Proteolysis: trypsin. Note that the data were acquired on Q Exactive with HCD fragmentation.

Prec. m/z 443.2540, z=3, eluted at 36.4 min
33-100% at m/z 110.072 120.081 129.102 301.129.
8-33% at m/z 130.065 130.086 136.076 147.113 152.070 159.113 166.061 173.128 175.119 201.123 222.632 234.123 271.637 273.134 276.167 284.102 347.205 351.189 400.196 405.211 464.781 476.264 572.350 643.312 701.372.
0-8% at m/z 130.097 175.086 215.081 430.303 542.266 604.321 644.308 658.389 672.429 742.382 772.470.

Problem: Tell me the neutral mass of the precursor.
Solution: The m/z less the proton mass (1.00728), all multiplied by 3, is 1326.740 Da.

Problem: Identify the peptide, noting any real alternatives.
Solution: YHVGVTVKPATR
How sure: 99%

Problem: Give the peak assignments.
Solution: 175.12 (y1 +R); 276.17 (y2 +T); 347.21 (y3 +A); 222.63 (y4++ +P); 572.35 (y5 +K); 772.47 (y7 +TV); 464.78 (y9++ +GV); 301.13 (b2 +YH); 400.20 (b3 +V); 273.13 (a2); 110.07 (H immonium); 136.08 (Y immonium)

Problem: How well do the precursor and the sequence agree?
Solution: The error is -0.5 ppm, given a calculated m/z of 443.2542.